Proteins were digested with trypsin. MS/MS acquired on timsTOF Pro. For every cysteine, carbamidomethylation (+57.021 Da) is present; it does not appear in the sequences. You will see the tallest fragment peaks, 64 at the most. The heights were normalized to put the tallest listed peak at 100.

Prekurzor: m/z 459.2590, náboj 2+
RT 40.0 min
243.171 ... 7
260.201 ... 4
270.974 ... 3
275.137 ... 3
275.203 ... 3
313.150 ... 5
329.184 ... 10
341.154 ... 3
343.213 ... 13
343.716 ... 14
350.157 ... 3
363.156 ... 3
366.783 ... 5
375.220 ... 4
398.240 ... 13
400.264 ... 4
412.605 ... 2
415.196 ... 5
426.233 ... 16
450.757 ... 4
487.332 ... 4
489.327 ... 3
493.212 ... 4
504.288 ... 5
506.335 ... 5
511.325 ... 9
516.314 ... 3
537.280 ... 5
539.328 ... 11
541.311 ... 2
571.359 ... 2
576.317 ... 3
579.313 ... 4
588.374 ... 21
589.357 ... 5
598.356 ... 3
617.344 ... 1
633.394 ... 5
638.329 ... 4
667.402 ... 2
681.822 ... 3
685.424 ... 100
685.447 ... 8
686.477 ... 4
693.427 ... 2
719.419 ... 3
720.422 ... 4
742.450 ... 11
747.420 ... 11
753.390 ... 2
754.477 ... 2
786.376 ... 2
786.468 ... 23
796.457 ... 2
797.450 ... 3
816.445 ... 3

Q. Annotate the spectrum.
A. 243.171 -> y2-NH3+, 260.201 -> y2+, 313.150 -> int PTN, 329.184 -> int TNI, 343.213 -> y6++, 426.233 -> int PTNI, 487.332 -> y4+, 588.374 -> y5+, 667.402 -> y6-H2O+, 685.424 -> y6+, 753.390 -> b7-H2O+, 786.468 -> y7+

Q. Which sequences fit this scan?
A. MTPTNILK (confidence 99%)

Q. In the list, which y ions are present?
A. y2, y4, y5, y6 and y7.